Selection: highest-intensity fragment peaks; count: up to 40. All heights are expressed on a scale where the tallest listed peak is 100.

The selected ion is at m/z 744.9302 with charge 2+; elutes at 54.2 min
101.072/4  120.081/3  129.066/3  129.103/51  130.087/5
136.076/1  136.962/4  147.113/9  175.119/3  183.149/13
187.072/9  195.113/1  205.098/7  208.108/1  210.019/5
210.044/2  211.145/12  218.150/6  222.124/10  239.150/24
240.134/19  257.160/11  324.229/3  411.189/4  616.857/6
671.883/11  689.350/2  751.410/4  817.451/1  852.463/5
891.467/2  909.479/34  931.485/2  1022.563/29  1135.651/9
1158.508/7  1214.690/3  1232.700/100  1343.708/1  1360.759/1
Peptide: KQPIIGTTNFITR
Assignment confidence: 99%
PTMs: none; Mass error: -0.1 ppm; Bonds covered: 8 of 12; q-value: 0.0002; Species: Clostridioides difficile; Observed mass: 1487.846 Da; Order taken from the database: T8-T12
Matched peaks: 101.072 is imm Q, 120.081 is imm F, 175.119 is y1, 183.149 is internal PI-CO, 211.145 is internal PI, 239.150 is b2-H2O, 240.134 is b2-NH3, 257.160 is b2, 324.229 is internal PII, 616.857 is y11 2+, 671.883 is y12-H2O 2+, 751.410 is y6, 852.463 is y7, 891.467 is y8-H2O, 909.479 is y8, 1022.563 is y9, 1135.651 is y10, 1214.690 is y11-H2O, 1232.700 is y11, 1360.759 is y12

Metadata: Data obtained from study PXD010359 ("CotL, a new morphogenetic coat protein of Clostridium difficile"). The biological source of the sample is Clostridioides difficile 630. The sample: strain: 630; material: spores; extract: total spore proteins, urea 8 M. Protein digestion was performed with trypsin. Mass spectrometer Q Exactive HF, fragmentation HCD.